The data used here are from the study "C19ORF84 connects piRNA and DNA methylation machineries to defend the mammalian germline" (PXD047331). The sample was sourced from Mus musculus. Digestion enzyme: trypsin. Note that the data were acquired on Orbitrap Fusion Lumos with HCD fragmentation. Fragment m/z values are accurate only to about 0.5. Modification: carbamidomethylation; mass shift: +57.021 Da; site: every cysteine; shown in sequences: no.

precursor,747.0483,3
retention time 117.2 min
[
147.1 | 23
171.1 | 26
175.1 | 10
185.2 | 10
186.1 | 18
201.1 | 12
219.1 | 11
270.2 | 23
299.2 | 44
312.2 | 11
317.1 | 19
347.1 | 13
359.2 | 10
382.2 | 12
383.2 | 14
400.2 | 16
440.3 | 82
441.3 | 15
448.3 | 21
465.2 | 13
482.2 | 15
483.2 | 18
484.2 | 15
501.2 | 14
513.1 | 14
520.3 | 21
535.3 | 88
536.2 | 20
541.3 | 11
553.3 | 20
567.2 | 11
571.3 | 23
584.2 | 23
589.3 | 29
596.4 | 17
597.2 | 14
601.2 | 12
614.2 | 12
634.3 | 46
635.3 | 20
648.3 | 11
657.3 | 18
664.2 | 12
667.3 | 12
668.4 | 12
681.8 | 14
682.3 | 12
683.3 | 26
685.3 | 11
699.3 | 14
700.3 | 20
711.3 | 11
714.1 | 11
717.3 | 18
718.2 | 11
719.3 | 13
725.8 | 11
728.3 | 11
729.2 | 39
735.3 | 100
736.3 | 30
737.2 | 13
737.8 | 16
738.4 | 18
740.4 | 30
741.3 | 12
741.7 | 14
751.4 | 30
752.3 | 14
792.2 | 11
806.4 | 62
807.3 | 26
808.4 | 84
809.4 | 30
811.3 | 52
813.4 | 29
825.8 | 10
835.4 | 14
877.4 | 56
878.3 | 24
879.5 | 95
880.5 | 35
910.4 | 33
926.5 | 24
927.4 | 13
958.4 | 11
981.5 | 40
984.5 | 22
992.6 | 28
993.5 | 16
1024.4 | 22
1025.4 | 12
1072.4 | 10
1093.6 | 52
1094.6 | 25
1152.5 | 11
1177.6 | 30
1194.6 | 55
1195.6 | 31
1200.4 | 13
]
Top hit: GLVSTLQSATEQM(ox)AATVSSSVR (prob. 0.99)
Modified residues: oxidation on M13 | Chemical formula: C91H159N27O36S | Share of listed intensity explained: 30% | Bonds covered: 14 of 21 | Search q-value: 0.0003 | Protein match: Enhancer of mRNA-decapping protein 4 (Edc4, Q3UJB9) | Protein's organism: Mus musculus | Observed mass: 2238.123 Da
Marked peaks:
735.3 y7+
535.3 y5+
806.4 y8+
877.4 y9+
634.3 y6+
736.3 y7+ iso1
807.3 y8+ iso1
171.1 b2+
878.3 y9+ iso1
571.3 b6+
270.2 b3+
1024.4 y10+
448.3 y4+
536.2 y5+ iso1
553.3 b6-H2O+
635.3 y6+ iso1
717.3 b14++ or y7-H2O+
681.8 b13++
699.3 b7+
835.4 y16++
1025.4 y10+ iso1
1152.5 y11+
958.4 b10+
175.1 y1+